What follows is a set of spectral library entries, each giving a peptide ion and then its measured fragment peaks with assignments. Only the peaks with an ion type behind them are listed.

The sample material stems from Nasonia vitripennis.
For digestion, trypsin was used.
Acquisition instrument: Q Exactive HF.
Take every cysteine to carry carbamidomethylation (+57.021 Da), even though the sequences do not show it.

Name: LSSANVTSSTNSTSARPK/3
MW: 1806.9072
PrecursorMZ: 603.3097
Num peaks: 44
131.081 55 internal-SA-CO
159.076 63 internal-SA
173.128 836 a2
183.112 224 b2-H2O
186.087 84 internal-AN
186.123 238 internal-NV-CO
201.123 619 b2
214.117 206 internal-NV
244.166 257 y2
255.109 62 internal-SAN-H2O
270.143 300 b3-H2O
273.120 312 internal-SAN
341.182 75 b4-H2O
360.149 145 internal-SSAN
372.186 75 internal-SANV
400.266 60 y3
456.205 175 b5-NH3
471.301 223 y4
473.233 151 b5
524.772 146 y10²⁺
558.332 469 y5
568.283 229 y11²⁺
609.806 71 y12-H2O²⁺
610.304 77 y12-NH3²⁺
618.812 999 y12²⁺
659.384 382 y6
668.347 265 y13²⁺
716.847 64 y14-NH3²⁺
725.369 527 y14²⁺
746.417 416 y7
752.374 70 y15-NH3²⁺
760.884 257 y15²⁺
795.396 132 y16-H2O²⁺
804.401 881 y16²⁺
838.906 147 y17-H2O²⁺
839.403 183 y17-NH3²⁺
847.918 926 y17²⁺
860.460 511 y8
961.500 333 y9
1048.528 396 y10
1118.532 65 y11-NH3
1135.568 561 y11
1219.579 87 y12-NH3
1236.616 905 y12
Probability: 99%